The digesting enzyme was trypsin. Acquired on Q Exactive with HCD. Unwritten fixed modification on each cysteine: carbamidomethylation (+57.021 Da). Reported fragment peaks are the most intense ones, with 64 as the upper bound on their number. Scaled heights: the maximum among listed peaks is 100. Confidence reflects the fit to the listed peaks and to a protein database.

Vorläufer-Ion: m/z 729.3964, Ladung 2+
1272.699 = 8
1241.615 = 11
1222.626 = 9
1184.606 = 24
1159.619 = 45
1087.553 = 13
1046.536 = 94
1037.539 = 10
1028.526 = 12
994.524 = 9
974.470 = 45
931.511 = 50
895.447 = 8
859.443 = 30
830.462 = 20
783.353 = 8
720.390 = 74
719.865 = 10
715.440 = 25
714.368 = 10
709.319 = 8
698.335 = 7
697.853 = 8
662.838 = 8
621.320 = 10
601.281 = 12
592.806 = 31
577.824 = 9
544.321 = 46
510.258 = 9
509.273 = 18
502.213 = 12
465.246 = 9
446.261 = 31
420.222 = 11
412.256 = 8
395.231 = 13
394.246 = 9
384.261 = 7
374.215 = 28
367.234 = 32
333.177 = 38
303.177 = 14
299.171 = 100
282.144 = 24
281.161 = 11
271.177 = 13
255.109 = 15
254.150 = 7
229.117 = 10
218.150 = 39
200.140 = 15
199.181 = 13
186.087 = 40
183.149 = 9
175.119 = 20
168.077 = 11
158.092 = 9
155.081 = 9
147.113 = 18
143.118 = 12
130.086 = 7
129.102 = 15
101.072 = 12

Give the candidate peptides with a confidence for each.
QGLIDTDGIVIDAK (prob. 0.99)

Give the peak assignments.
101.07 → a_1
129.10 → y_1-H2O
130.09 → y_1-NH3
147.11 → y_1
158.09 → a_2
168.08 → b_2-H2O
186.09 → b_2
200.14 → y_2-H2O
218.15 → y_2
229.12 → ID internal
271.18 → a_3
281.16 → b_3-H2O
282.14 → b_3-NH3
299.17 → b_3
333.18 → y_3
384.26 → a_4
394.25 → b_4-H2O
395.23 → b_4-NH3
412.26 → b_4
446.26 → y_4
509.27 → b_5-H2O
510.26 → b_5-NH3
715.44 → y_7
720.39 → parent-H2O 2+
783.35 → b_8-NH3
830.46 → y_8
895.45 → b_9-H2O
931.51 → y_9
994.52 → b_10-H2O
1028.53 → y_10-H2O
1046.54 → y_10
1159.62 → y_11
1222.63 → b_12-H2O
1272.70 → y_12

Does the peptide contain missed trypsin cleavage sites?
No site was missed.